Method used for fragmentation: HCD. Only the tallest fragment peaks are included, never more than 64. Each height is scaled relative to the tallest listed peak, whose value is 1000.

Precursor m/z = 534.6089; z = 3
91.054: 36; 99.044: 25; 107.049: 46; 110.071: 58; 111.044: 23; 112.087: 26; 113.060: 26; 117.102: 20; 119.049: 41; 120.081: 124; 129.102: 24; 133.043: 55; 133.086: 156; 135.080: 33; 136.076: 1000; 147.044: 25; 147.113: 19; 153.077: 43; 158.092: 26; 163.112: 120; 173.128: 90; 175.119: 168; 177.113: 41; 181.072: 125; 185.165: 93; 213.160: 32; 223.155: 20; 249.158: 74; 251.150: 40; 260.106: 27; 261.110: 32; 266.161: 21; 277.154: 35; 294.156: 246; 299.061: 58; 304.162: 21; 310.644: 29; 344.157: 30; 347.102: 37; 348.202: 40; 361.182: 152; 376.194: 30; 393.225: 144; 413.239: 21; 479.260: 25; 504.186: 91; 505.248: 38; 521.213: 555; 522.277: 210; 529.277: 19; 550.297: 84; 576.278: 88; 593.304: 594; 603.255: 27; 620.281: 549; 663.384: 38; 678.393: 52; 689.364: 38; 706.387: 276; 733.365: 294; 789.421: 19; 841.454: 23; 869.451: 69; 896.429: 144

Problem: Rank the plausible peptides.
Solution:
* (+43.01)-HLVEALYLVC(+57.02)GER (confident)

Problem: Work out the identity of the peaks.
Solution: 175.119: y1, 304.162: y2, 361.182: y3, 521.213: y4, 261.110: y4^2+, 620.281: y5, 310.644: y5^2+, 733.365: y6, 896.429: y7, 181.072: b1, 294.156: b2, 393.225: b3, 593.304: b5, 706.387: b6, 869.451: b7, 158.092: y1-17, 344.157: y3-17, 504.186: y4-17, 603.255: y5-17, 153.077: a1, 266.161: a2, 678.393: a6, 841.454: a7, 185.165: internal LV-28, 213.160: internal LV, 249.158: internal LY-28, 260.106: internal VC(+57.02), 277.154: internal LY, 347.102: internal C(+57.02)GE, 413.239: internal LVEA, 110.071: Imm-H, 112.087: Imm-R-17, 133.043: Imm-C(cam), 136.076: Imm-Y

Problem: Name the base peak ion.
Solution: The ion Imm-Y gives the peak at m/z 136.076; it corresponds to the immonium ion of tyrosine.

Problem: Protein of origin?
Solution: Insulin, isoform 2 (INS-IGF2, F8WCM5), residues 34 to 46; number of other genes with the same peptide: 1.